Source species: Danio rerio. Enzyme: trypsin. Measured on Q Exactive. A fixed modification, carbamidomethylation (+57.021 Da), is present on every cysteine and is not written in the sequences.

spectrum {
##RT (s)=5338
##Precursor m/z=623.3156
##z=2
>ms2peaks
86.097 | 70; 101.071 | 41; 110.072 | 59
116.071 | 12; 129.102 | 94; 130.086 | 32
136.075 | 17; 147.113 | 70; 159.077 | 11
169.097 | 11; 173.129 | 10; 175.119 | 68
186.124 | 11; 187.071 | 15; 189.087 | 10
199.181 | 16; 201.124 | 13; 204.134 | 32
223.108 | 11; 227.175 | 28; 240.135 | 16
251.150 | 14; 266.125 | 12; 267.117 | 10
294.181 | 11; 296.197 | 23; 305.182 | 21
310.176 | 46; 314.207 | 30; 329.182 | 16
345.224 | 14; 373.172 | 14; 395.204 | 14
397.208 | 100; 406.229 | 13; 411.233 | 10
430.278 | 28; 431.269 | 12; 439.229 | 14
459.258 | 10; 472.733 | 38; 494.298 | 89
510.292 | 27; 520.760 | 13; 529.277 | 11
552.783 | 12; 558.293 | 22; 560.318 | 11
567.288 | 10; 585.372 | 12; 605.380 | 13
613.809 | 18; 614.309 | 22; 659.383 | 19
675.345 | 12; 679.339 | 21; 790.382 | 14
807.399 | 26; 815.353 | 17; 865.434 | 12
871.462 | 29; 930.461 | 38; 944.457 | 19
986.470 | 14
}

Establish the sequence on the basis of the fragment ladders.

With m/z 623.3156 and charge 2+, the precursor has a neutral mass of 1244.617 Da.

y ions read from the C-terminal end; the starting point is water plus a proton (19.018):
y1 147.113: +128.095 = K
y2 204.134: +57.021 = G
y3 305.182: +101.048 = T
y4 406.229: +101.047 = T
y6 679.339: +273.110 = a gap that could be C(+57.02) + L/I, or S + W
y7 807.399: +128.060 = Q
y8 944.457: +137.058 = H
From the last y ion to the intact peptide (MH+): 301.17 = a gap that this step does not resolve

b series read N-terminus first; origin at a proton (1.007):
b2 189.087: +188.080 = a gap that could be G + M, or S + T
b4 439.229: +250.142 = a gap that could be H + L/I
b5 567.288: +128.059 = Q

Across the two ladders, b 189.087 to the complement of y 944.457: 113.09 = L/I

The steps fix [188.080]LHQ[273.110]TTGK, where a mass stands for residues that they leave open. Any L could be I.

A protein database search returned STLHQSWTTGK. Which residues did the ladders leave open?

Gap 188.080 -> ST (188.080)
Gap 273.110 -> SW (273.111)
Total: 1244.615 Da calculated, 1244.617 Da from the precursor.

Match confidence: 99%
Peak labels:
Imm-L/I 86.10
Imm-Q 101.07
Imm-H 110.07
y1-H2O 129.10
y1-NH3 130.09
y1 147.11
y2-H2O 186.12
b2 189.09
y2 204.13
y3 305.18
y4 406.23
a4 411.23
b4 439.23
y8++ 472.73
y9-NH3++ 520.76
y9++ 529.28
b5 567.29
parent-H2O++ 614.31
y6 679.34
y7 807.40
y8 944.46